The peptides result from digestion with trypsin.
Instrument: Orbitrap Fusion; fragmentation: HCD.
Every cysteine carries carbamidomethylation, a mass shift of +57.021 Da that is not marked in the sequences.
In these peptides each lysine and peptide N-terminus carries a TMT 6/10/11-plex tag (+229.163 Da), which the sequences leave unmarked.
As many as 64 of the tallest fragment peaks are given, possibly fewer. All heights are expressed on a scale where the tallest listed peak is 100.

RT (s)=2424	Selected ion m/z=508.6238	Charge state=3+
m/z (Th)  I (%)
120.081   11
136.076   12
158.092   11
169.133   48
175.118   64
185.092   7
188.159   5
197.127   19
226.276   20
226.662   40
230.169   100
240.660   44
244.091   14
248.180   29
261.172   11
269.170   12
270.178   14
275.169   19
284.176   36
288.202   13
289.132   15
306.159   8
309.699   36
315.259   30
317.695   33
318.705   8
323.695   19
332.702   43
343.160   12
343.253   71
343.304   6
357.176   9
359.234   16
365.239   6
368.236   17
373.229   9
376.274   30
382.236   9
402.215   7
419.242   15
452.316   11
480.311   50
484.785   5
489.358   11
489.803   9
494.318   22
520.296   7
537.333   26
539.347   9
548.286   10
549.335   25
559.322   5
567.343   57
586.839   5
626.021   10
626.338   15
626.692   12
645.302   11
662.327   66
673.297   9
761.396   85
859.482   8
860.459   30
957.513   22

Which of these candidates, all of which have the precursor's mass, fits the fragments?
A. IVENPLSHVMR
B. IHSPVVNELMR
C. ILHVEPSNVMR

Answer: B
A count of matched b and y ions gives 3 for A, 15 for B and 3 for C.

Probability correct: 99%
Fragment ions:
158.092,y1-17
169.133,int PV-28
175.118,y1
185.092,int SP
197.127,int PV
230.169,tag ion
240.660,b2(2+)
244.091,int NE
275.169,b3-18(2+)
284.176,b3(2+)
289.132,y2-17
306.159,y2
315.259,a1
323.695,b4-18(2+)
332.702,b4(2+)
343.160,int VNE
343.253,b1
357.176,int NEL
373.229,b5-18(2+)
382.236,b5(2+)
402.215,y3-17
419.242,y3
452.316,a2
480.311,b2
539.347,a3
548.286,y4
549.335,b3-18
567.343,b3
645.302,y5-17
662.327,y5
761.396,y6
860.459,y7
957.513,y8